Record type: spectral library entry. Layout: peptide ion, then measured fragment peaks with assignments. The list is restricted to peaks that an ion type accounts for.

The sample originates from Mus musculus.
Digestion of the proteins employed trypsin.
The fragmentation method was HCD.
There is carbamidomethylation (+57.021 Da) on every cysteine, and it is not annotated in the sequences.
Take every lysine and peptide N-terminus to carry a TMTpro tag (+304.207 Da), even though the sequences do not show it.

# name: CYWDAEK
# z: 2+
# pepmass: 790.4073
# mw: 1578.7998
#m/z, Rel. Int., ion
136.076, 127, imm. Y
305.214, 205, tag ion
437.251, 92, a1+
451.320, 559, y1+
465.246, 379, b1+
580.362, 210, y2+
600.313, 126, a2+
628.309, 294, b2+
651.400, 720, y3+
766.427, 397, y4+
781.402, 81, precursor-H2O++
786.394, 162, a3+
814.386, 165, b3+
901.416, 102, a4+
929.414, 1000, b4+
952.505, 310, y5+
1000.452, 252, b5+
1115.568, 320, y6+
1129.494, 401, b6+
Confidence in the match: almost certain

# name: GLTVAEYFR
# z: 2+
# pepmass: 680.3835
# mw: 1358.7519
#m/z, Rel. Int., ion
120.081, 324, imm. F
136.076, 464, imm. Y
158.093, 198, y1-NH3+
175.119, 761, y1+
305.161, 326, y2-NH3+
305.215, 183, tag ion
362.236, 148, b1+
468.225, 148, y3-NH3+
475.321, 212, b2+
485.251, 652, y3+
576.368, 285, b3+
671.378, 187, precursor-H2O++
675.437, 405, b4+
685.331, 141, y5+
746.474, 433, b5+
784.399, 131, y6+
847.522, 102, a6+
875.517, 1000, b6+
885.447, 249, y7+
998.532, 138, y8+
1038.580, 430, b7+
Confidence in the match: almost certain